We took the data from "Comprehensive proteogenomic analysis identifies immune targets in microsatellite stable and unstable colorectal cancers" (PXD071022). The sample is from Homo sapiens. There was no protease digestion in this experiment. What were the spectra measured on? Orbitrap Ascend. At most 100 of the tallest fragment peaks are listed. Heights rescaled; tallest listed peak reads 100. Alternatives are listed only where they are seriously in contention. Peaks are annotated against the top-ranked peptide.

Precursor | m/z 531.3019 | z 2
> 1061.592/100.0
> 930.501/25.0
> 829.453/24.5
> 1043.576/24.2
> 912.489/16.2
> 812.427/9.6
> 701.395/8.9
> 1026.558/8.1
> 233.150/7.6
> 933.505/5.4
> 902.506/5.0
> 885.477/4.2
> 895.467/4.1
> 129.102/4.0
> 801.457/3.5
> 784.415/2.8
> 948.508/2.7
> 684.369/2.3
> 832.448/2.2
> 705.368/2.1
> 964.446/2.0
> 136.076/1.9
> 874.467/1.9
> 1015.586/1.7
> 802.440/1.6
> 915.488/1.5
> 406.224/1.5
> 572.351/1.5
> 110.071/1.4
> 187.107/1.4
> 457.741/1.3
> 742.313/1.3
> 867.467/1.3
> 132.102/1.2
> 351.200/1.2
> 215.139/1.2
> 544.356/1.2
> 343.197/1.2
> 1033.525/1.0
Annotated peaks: 132.102: y1, 215.139: y2-H2O, 233.150: y2, 343.197: y3-H2O, 351.200: b6^2+, 406.224: b7-H2O^2+, 544.356: a5, 572.351: b5, 684.369: b6-NH3, 701.395: b6, 801.457: a7, 812.427: b7-NH3, 829.453: b7, 832.448: y7, 902.506: a8, 912.489: b8-H2O, 915.488: y8-H2O, 930.501: b8, 933.505: y8, 1061.592: p
First choice: KTRSVEQTL
Match probability: 99%
Calculated mass: 1060.5877 Da
Precursor mass error: +1.5 ppm
Explained intensity: 76%
Organism: Homo sapiens
Residues the ladder does not order: R3-V5